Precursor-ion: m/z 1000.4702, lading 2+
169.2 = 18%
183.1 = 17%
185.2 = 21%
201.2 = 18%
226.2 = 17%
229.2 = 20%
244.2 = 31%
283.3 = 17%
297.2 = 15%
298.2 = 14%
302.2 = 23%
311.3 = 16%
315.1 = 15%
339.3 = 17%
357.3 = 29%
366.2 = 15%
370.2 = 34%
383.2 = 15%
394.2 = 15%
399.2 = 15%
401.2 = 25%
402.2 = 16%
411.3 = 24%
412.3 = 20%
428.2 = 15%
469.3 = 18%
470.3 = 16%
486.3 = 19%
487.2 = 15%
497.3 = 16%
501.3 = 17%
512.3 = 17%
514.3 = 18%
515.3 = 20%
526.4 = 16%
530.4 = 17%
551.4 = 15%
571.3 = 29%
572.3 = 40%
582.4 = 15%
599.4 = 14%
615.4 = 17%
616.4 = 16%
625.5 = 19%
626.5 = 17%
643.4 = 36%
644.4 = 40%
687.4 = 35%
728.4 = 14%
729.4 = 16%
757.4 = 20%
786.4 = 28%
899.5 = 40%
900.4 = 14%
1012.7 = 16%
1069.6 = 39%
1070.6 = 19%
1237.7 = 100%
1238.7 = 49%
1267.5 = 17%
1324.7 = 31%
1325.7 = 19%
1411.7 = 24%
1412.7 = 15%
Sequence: EANNC(+57.02)SSPAGILVDAMSQK(+8.01), firm
Formula: C74[13C]6H134N22[15N]2O31S2; Calculated monoisotopic mass: 1998.9230 Da; Organism: Homo sapiens; Measured neutral mass: 1998.926 Da
Assignments:
* 183.1 = b2-18
* 201.2 = b2
* 283.3 = y2
* 297.2 = b3-18
* 315.1 = b3
* 370.2 = y3
* 401.2 = a4
* 411.3 = b4-18
* 501.3 = y4
* 572.3 = y5
* 687.4 = y6
* 786.4 = y7
* 899.5 = y8
* 900.4 = y8 iso1
* 1012.7 = y9
* 1069.6 = y10
* 1070.6 = y10 iso1
* 1237.7 = y12
* 1238.7 = y12 iso1
* 1324.7 = y13
* 1325.7 = y13 iso1
* 1411.7 = y14
* 1412.7 = y14 iso1

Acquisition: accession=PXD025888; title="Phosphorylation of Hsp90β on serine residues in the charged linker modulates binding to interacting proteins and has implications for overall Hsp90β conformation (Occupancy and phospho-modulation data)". The sample was sourced from Homo sapiens. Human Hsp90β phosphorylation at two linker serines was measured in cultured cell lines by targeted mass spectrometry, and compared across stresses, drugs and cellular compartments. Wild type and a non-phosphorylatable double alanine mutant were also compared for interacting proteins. The mass spectrometer used for acquisition was Orbitrap Fusion. MS2 resolution: low (0.5 m/z tolerance).